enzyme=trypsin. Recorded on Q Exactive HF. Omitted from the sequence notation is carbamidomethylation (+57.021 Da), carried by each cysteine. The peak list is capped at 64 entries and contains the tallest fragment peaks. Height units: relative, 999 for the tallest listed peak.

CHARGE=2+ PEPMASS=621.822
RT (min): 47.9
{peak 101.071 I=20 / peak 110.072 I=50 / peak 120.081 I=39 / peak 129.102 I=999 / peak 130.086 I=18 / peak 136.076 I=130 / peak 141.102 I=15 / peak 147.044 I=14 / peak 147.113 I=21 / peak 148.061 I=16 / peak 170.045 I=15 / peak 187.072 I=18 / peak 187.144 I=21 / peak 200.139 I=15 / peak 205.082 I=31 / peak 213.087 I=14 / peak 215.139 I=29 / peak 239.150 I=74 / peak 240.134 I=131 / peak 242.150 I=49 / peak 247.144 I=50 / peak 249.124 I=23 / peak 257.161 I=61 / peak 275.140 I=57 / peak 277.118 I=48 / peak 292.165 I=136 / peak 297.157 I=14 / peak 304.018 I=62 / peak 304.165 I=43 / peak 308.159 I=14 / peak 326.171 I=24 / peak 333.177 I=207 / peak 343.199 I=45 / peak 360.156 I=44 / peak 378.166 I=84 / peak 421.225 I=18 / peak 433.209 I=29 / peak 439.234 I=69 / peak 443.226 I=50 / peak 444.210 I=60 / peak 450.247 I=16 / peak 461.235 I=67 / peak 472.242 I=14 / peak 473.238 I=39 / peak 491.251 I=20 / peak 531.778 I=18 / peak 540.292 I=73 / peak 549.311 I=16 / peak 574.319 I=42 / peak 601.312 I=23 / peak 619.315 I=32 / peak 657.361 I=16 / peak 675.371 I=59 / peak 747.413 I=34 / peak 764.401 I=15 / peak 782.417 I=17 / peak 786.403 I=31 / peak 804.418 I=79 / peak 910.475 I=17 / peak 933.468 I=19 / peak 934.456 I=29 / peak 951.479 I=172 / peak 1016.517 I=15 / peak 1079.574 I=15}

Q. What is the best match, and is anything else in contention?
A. YKFETLQKGE [very strong, 99%]

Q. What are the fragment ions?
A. y1 (148.061), y2 (205.082), y3 (333.177), y4 (461.235), y5 (574.319), y6 (675.371), y7 (804.418), y8 (951.479), y9 (1079.574), y9^2+ (540.292), b2 (292.165), b3 (439.234), b6 (782.417), b7 (910.475), y2-H2O (187.072), y4-H2O (443.226), y4-NH3 (444.210), y6-H2O (657.361), y7-H2O (786.403), y8-H2O (933.468), y8-NH3 (934.456), y9-NH3^2+ (531.778), b2-NH3 (275.140), b3-H2O (421.225), b6-H2O (764.401), internal TL-CO (187.144), internal TL (215.139), internal LQ (242.150), internal FE-CO (249.124), internal QK (257.161), internal FE (277.118), internal TLQ (343.199), internal FET-H2O (360.156), internal FET (378.166), internal ETLQ (472.242), internal FETL (491.251), imm(Q) (101.071), imm(F) (120.081), imm(Y) (136.076)

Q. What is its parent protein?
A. Ferredoxin (fdx, A0AAI8QG60), residues 74 to 83.